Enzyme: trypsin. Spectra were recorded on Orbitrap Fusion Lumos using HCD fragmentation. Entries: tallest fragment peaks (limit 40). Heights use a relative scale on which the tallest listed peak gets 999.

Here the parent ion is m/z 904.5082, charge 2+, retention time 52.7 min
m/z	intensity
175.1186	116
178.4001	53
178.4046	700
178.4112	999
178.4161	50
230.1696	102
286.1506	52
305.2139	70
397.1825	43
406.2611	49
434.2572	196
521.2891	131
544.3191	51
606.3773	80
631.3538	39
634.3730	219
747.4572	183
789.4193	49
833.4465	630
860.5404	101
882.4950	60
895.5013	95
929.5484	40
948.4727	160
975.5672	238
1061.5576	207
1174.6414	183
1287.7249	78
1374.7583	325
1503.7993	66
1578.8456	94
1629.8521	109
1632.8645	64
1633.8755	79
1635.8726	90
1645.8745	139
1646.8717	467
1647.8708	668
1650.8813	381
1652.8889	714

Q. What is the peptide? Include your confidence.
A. (tmtpro)-ESLLLDTTSLQQR 0.99

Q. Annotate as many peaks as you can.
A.
y1 +R	175.1186
y4 +LQQ	544.3191
y5 +S	631.3538
y7 +TT	833.4465
y8 +D	948.4727
y9 +L	1061.5576
y10 +L	1174.6414
y11 +L	1287.7249
y12 +S	1374.7583
b1 +(tmtpro)-E	434.2572
b2 +S	521.2891
b3 +L	634.3730
b4 +L	747.4572
b5 +L	860.5404
b6 +D	975.5672
y2-NH3	286.1506
a1	406.2611
a3	606.3773
prec-H2O^2+	895.5013
whole tag	305.2139

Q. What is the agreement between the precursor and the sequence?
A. We calculate m/z 904.5079, so the error is +0.4 ppm.

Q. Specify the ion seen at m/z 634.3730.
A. m/z 634.3730 is identified as b3, representing the first 3 residues (ESL), charge 1+.

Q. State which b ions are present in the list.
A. b1, b2, b3, b4, b5 and b6.

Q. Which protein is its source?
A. Calsyntenin-3 (CLSTN3, Q9BQT9), residues 722 to 734.